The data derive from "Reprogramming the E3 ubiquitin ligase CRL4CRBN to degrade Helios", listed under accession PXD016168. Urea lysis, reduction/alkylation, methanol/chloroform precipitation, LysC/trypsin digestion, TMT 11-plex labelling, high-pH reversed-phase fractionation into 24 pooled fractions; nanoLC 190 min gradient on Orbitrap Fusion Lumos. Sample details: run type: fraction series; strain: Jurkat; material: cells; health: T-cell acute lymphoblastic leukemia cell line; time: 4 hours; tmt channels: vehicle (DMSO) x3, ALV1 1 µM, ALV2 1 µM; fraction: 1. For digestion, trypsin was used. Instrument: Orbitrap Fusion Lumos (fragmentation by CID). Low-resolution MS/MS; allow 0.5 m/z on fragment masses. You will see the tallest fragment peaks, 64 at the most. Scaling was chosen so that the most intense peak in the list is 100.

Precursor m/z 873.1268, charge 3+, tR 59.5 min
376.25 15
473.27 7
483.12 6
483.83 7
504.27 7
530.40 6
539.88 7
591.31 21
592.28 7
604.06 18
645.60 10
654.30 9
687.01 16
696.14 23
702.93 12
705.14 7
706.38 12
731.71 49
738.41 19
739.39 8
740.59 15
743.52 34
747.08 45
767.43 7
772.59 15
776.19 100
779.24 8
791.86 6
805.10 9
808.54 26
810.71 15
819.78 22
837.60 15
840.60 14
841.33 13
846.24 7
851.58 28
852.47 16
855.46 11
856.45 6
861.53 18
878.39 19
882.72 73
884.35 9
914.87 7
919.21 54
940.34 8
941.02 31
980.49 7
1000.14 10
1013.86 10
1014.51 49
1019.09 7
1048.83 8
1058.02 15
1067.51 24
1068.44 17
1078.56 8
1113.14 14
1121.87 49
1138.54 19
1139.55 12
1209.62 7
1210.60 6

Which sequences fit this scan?
(tmt)-HSPAGSQALQTTAASELM(ox)SQK(tmt) (high, 99%)

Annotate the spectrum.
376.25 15 y1
473.27 7 unknown
483.12 6 b8++
483.83 7 unknown
504.27 7 y2
530.40 6 unknown
539.88 7 b9++
591.31 21 y3
592.28 7 y3 isotope
604.06 18 b10++
645.60 10 unknown
654.30 9 b11++
687.01 16 unknown
696.14 23 unknown
702.93 12 unknown
705.14 7 unknown
706.38 12 y11++
731.71 49 unknown
738.41 19 y4 or a6
739.39 8 unknown
740.59 15 b13++
743.52 34 unknown
747.08 45 unknown
767.43 7 unknown
772.59 15 unknown
776.19 100 b14++
779.24 8 unknown
791.86 6 unknown
805.10 9 unknown
808.54 26 unknown
810.71 15 unknown
819.78 22 unknown
837.60 15 unknown
840.60 14 unknown
841.33 13 unknown
846.24 7 unknown
851.58 28 y5
852.47 16 y5 isotope
855.46 11 unknown
856.45 6 unknown
861.53 18 unknown
878.39 19 unknown
882.72 73 unknown
884.35 9 unknown
914.87 7 unknown
919.21 54 unknown
940.34 8 b17++
941.02 31 unknown
980.49 7 y6
1000.14 10 unknown
1013.86 10 b18++
1014.51 49 unknown
1019.09 7 unknown
1048.83 8 unknown
1058.02 15 unknown
1067.51 24 y7
1068.44 17 y7 isotope
1078.56 8 b9
1113.14 14 unknown
1121.87 49 b20++
1138.54 19 y8
1139.55 12 y8 isotope
1209.62 7 y9
1210.60 6 y9 isotope

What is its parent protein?
NF-X1-type zinc finger protein NFXL1 (NFXL1, Q6ZNB6), residues 64 to 84.

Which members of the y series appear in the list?
y1, y2, y3, y5, y6, y7, y8, y9 and y11.

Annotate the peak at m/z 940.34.
That's b17++ at m/z 940.34, in other words the first 17 residues (HSPAGSQALQTTAASEL), charge 2+.

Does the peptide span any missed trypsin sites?
None present.